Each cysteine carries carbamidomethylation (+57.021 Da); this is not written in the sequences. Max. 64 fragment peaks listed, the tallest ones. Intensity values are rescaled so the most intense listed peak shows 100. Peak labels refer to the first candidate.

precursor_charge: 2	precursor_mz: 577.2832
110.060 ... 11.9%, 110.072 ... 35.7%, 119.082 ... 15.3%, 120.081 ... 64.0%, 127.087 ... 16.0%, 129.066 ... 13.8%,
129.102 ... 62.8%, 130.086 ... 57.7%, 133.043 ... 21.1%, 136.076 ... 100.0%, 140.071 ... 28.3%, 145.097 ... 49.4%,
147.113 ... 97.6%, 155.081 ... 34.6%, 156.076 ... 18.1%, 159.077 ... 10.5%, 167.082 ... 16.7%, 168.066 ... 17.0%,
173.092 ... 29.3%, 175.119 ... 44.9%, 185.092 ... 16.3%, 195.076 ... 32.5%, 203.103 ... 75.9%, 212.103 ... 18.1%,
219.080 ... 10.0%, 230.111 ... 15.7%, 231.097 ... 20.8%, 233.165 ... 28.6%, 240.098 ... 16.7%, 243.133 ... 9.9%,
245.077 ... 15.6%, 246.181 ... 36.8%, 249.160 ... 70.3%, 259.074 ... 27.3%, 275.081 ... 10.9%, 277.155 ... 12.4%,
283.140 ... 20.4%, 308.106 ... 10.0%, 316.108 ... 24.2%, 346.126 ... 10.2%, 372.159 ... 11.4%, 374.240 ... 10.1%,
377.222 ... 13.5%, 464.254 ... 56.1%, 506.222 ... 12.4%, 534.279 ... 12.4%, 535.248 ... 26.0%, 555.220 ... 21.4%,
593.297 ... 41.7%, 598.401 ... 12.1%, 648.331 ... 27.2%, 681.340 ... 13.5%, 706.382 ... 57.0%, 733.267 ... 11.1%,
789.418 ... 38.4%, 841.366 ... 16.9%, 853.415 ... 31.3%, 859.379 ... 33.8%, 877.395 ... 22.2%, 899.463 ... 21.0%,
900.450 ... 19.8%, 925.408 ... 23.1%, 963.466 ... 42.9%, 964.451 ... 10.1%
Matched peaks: 129.102 [y1-H2O]; 130.086 [y1-NH3]; 145.097 [a2]; 147.113 [y1]; 155.081 [b2-H2O]; 173.092 [b2]; 246.181 [y2]; 283.140 [b3-H2O]; 377.222 [y3]; 464.254 [y4]; 593.297 [y5]; 706.382 [y6]; 789.418 [y7-CH4SO]; 853.415 [y7]; 963.466 [y8-H2O]; 964.451 [y8-NH3]
Peptide: ATQM(ox)LESMVK
Match probability: 0.99
Competing matches: nothing close
Chemical formula: C47H84N12O17S2 | Mass error: -0.0 ppm | Share of listed intensity explained: 37% | Protein match: Pyruvate kinase (LOC118281561, A0A2H1V6Z8) | Protein positions: 332-341 | Precursor neutral mass: 1152.552 Da | Termini: one end was not made by the enzyme | Order taken from the database: A1-T2

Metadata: The study's record names Spodoptera frugiperda and Trichoplusia ni. Sample details: strain: Sf21; material: cells; extract: tryptic peptides, high pH reversed-phase prefractionated; method: MaxQuant Andromeda peak list, HCD FTMS. Digestion of the proteins employed trypsin. Charge deconvolution was applied to those fragments whose charge was readable.